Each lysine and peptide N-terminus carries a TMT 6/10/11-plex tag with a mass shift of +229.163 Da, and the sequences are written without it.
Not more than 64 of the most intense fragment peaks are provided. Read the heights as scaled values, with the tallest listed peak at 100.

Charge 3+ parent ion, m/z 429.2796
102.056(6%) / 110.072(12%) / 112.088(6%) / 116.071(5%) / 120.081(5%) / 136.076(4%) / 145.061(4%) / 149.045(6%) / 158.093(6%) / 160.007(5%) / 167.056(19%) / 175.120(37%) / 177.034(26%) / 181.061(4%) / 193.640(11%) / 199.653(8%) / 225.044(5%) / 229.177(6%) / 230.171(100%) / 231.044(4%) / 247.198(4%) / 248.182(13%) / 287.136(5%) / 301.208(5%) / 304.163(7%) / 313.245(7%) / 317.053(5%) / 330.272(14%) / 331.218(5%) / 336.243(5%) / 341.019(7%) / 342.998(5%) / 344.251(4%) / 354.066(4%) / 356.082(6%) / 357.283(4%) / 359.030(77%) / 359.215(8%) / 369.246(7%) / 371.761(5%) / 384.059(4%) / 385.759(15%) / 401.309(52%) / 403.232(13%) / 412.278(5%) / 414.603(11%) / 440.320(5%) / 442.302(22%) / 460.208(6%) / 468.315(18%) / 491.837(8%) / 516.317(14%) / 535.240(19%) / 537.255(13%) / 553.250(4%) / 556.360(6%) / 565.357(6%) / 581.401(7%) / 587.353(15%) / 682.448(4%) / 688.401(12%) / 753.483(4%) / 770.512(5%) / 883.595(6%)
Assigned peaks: 102.06 [imm. E]; 112.09 [imm. R-NH3]; 158.09 [y1-NH3]; 175.12 [y1]; 193.64 [b1²⁺]; 230.17 [tag ion]; 287.14 [y2-NH3]; 304.16 [y2]; 385.76 [b5²⁺]; 403.23 [y3]; 442.30 [b6²⁺]; 468.32 [b2-NH3]; 491.84 [b7²⁺]; 516.32 [y4]; 556.36 [b8²⁺]; 581.40 [b3-NH3]; 587.35 [y5]; 682.45 [b4-NH3]; 688.40 [y6]; 753.48 [b5-NH3]; 770.51 [b5]; 883.60 [b6]
Plausible peptides: {"RVITALVER": "99%"}
Chemical formula: C54[13C]4H105N16[15N]O15 | Calculated monoisotopic mass: 1284.8081 Da | Precursor mass error: +6.9 ppm | Bond coverage: 7 of 8 | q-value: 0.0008 | Protein: Kinesin-like protein KIF11 (KIF11, P52732) | Position in protein: 297-305 | Termini: one end was not made by the enzyme | Order not shown by the fragments: V2-I3

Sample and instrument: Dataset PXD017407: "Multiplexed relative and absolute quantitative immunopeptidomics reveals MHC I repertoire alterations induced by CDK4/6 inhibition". In terms of species, the sample is from Homo sapiens. Conditions of this sample: strain: SK-MEL-28; material: cultured cells; extract: MHC class I immunoprecipitated peptides. The peptides result from digestion with trypsin. Fragmentation: HCD; instrument: Q Exactive HF.